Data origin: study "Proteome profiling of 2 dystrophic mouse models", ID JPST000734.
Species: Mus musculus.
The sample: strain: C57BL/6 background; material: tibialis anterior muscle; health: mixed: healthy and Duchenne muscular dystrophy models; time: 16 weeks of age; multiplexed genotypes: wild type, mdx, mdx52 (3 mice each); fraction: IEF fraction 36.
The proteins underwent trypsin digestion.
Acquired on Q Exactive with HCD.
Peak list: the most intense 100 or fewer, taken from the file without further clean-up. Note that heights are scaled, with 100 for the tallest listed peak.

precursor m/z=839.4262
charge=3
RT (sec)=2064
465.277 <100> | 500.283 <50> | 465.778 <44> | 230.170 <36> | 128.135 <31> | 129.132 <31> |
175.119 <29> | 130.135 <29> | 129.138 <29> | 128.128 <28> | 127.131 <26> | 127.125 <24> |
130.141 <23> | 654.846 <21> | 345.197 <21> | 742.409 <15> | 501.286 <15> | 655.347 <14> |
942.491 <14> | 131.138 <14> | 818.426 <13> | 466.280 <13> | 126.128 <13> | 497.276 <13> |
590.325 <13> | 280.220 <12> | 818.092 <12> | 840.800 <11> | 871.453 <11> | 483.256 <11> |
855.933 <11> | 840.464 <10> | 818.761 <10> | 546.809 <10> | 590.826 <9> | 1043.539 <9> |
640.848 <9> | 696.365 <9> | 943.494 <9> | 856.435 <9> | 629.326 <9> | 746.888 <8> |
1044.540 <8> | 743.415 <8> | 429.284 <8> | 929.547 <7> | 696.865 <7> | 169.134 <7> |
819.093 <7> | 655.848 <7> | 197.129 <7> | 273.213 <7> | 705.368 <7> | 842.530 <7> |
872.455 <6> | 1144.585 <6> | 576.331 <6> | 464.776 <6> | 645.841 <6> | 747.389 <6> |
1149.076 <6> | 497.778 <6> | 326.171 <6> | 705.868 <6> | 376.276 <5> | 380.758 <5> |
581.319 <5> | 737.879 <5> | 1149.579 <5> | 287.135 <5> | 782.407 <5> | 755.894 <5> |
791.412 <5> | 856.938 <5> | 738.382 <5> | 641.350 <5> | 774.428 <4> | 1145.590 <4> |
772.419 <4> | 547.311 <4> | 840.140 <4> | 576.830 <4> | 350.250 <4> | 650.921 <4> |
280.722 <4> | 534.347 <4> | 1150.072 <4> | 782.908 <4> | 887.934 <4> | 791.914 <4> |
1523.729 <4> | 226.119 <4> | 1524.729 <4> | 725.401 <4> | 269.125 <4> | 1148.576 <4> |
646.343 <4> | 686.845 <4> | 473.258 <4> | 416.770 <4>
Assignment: (+229.16)-K(+229.16)GM(+15.99)SDYSETTAEIEPVER 0.99
PTMs: a TMT 6/10/11-plex tag on the N-terminus, a TMT 6/10/11-plex tag on K1 and oxidation on M3 | Chemical formula: C101[13C]8H176N24[15N]2O39S | Monoisotopic mass: 2515.2518 Da | Explained intensity: 52% | Protein's organism: Mus musculus
Assigned peaks: 175.119 y1+, 500.283 y4+, 629.326 y5+, 742.409 y6+, 871.453 y7+, 942.491 y8+, 1043.539 y9+, 1144.585 y10+, 1523.729 y13+, 497.276 b5++, 686.845 b8++, 887.934 b12++, 287.135 y2-NH3+, 483.256 y4-NH3+, 929.547 b5-CH4SO+, 818.092 parent-CH4SO+++, 326.171 internal EPV, 230.170 tag ion, 126.128 tag reporter, 127.125 tag reporter, 127.131 tag reporter, 128.128 tag reporter, 128.135 tag reporter, 129.132 tag reporter, 129.138 tag reporter, 130.135 tag reporter, 130.141 tag reporter, 131.138 tag reporter, 497.778 b5++ iso1, 501.286 y4+ iso1, 743.415 y6+ iso1, 818.426 parent-CH4SO+++ iso1, 818.761 parent-CH4SO+++ iso2, 819.093 parent-CH4SO+++ iso3, 872.455 y7+ iso1, 943.494 y8+ iso1, 1044.540 y9+ iso1, 1145.590 y10+ iso1, 1524.729 y13+ iso1